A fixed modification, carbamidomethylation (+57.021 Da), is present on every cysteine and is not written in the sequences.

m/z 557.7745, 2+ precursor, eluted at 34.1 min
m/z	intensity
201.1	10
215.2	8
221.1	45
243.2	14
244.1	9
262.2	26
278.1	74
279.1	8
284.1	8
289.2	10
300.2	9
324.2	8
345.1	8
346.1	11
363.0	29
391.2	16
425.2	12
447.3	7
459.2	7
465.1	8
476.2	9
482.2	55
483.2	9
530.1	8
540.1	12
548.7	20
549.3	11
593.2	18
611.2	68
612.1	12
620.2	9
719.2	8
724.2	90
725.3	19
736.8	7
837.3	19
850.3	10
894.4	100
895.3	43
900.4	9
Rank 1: GYGLIEGYDK [0.99]
Monoisotopic mass: 1113.5342 Da | Mass error: +0.2 ppm | Matched intensity: 77% | Backbone bonds with an ion: 7 of 9 | Source protein: Cell shape-determining protein MreC (mreC, Q01466) | Residues: 194-203
Matched peaks: y8 894.4 | y6 724.2 | b3 278.1 | y5 611.2 | y4 482.2 | b2 221.1 | y8+i 895.3 | y6²⁺ or a4 363.0 | y2 262.2 | precursor-H2O²⁺ 548.7 | y6+i 725.3 | y7 837.3 | y5-H2O 593.2 | b4 391.2 | y3 425.2 | y5+i 612.1 | y4+i 483.2 | y4-NH3 465.1

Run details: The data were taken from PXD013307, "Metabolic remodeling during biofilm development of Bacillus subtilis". Taxon: Bacillus subtilis subsp. subtilis NCIB 3610 = ATCC 6051 = DSM 10. Experimental condition: strain: NCIB 3610; material: pellicle biofilm cells; time: 28 h. Protease for the digest: trypsin. Precursor fragmentation: HCD. Low-resolution MS/MS; allow 0.5 m/z on fragment masses.